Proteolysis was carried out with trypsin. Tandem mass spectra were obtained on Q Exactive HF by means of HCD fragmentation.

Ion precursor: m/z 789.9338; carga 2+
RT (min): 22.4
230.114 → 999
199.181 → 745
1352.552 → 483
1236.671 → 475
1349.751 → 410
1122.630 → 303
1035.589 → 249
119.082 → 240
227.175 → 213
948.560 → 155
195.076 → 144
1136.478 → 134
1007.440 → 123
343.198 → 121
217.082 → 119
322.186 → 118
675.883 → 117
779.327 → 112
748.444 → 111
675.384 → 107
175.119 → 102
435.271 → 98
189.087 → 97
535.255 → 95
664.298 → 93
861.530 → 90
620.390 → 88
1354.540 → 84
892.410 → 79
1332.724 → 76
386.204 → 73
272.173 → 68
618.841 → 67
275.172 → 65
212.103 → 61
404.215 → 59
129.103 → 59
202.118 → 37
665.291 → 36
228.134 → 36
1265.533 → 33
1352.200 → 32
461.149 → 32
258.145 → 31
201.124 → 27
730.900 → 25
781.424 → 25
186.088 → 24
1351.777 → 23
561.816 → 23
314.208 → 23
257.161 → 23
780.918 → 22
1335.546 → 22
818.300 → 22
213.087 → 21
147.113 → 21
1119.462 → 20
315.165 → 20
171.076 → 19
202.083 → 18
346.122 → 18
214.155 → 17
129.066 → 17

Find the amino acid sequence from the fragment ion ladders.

Given a precursor m/z of 789.9338 and a charge of 2+, the neutral mass equals 1577.853 Da.

y series from the C-terminal end, starting value H2O + H+ (19.018):
y1 175.119: +156.101 = R
y2 322.186: +147.067 = F
y3 435.271: +113.085 = L/I
y4 620.390: +185.119 = K(+57.02)
y5 748.444: +128.054 = Q
y6 861.530: +113.086 = L/I
y7 948.560: +87.030 = S
y8 1035.589: +87.029 = S
y9 1122.630: +87.041 = S
y10 1236.671: +114.041 = N
y11 1349.751: +113.080 = L/I
Remainder from the last y ion to MH+: 229.11 = a gap consistent with Q + T

Starting from a proton (1.007), the b series reads from the N-terminus:
b2 230.114: +229.107 = a gap consistent with Q + T
b3 343.198: +113.084 = L/I

So far the sequence reads <gap 229.107>LNSSSLQK(+57.02)LFR, with masses in place of the unread parts. L is written for L/I.

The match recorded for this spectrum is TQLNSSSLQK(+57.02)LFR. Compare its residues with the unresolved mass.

229.107: TQ, 229.106 by calculation
The whole peptide comes to 1577.853 Da, against 1577.853 measured.

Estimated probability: 90%
Peak labels:
y1: 175.12
int(SL): 201.12
int(NS): 202.08
a2: 202.12
b2-18: 212.10
b2-17: 213.09
int(LN): 228.13
b2: 230.11
int(LNS): 315.17
y2: 322.19
b3: 343.20
y3: 435.27
y9(2+): 561.82
y10(2+): 618.84
y4: 620.39
y11(2+): 675.38
y11(2+)+i: 675.88
y12-17(2+): 730.90
y5: 748.44
p-18(2+): 780.92
p-17(2+): 781.42
y6: 861.53
y7: 948.56
y8: 1035.59
y9: 1122.63
y10: 1236.67
y11-17: 1332.72
y11: 1349.75